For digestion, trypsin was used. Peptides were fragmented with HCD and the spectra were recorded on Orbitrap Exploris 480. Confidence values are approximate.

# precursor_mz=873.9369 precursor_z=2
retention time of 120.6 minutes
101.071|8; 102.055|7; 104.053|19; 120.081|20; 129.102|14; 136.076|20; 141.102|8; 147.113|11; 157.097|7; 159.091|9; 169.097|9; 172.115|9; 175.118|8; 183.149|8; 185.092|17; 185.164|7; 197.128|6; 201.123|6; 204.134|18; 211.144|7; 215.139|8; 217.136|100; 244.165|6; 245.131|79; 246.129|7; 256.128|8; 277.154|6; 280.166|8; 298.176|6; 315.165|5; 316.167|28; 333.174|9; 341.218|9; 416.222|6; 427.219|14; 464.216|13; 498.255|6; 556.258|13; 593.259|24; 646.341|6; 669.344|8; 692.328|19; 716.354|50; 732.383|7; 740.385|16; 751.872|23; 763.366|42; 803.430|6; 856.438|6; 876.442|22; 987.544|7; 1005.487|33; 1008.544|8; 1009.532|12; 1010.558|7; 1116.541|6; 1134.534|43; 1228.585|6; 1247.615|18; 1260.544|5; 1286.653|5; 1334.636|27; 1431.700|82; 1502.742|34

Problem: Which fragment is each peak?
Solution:
  147.113 y1 +K
  204.134 y2 +G
  333.174 y3 +E
  464.216 y4 +M
  593.259 y5 +E
  692.328 y6 +V
  763.366 y7 +A
  876.442 y8 +I
  1005.487 y9 +E
  1134.534 y10 +E
  1247.615 y11 +L
  1334.636 y12 +S
  1431.700 y13 +P
  716.354 y13 2+
  1502.742 y14 +A
  751.872 y14 2+
  245.131 b2 +MI
  316.167 b3 +A
  129.102 y1-H2O
  315.165 y3-H2O
  217.136 a2
  141.102 int AP-CO
  157.097 int PS-CO
  169.097 int AP
  185.092 int PS
  201.123 int SL
  256.128 int APS
  280.166 int PSL-H2O
  298.176 int PSL
  427.219 int PSLE
  556.258 int PSLEE
  669.344 int PSLEEI
  102.055 immonium E
  104.053 immonium M

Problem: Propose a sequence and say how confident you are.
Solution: MIAPSLEEIAVEMEGK
ID confidence: 99%
Competing matches: none found